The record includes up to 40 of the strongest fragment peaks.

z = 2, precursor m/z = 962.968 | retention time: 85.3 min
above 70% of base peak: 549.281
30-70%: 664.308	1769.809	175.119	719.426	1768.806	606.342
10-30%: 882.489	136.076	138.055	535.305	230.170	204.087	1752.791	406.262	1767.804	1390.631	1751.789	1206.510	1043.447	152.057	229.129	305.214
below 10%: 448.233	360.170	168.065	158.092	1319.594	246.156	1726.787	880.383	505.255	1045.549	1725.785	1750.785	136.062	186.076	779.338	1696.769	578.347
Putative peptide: (tmtpro)-TEALYYTDDTAMAR, probability 99%
Formula: C77[13C]7H130N18[15N]2O29S | Share of listed intensity explained: 65% | Protein's organism: Homo sapiens
What each peak is: 175.12 y1, 246.16 y2, 448.23 y4, 549.28 y5, 664.31 y6, 779.34 y7, 880.38 y8, 1043.45 y9, 1206.51 y10, 1319.59 y11, 1390.63 y12, 406.26 b1, 535.31 b2, 606.34 b3, 719.43 b4, 882.49 b5, 1045.55 b6, 158.09 y1-NH3, 229.13 y2-NH3, 360.17 y3-NH3, 578.35 a3, 136.08 imm(Y), 305.21 tag ion

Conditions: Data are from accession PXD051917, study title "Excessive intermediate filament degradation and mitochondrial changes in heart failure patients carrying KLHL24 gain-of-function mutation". The analysed material came from Homo sapiens. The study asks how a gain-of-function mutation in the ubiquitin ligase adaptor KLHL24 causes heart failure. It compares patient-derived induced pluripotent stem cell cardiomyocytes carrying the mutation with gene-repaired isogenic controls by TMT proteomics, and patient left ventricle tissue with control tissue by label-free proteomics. The protease used was trypsin. The spectra come from Orbitrap Exploris 480, and fragmentation was by HCD.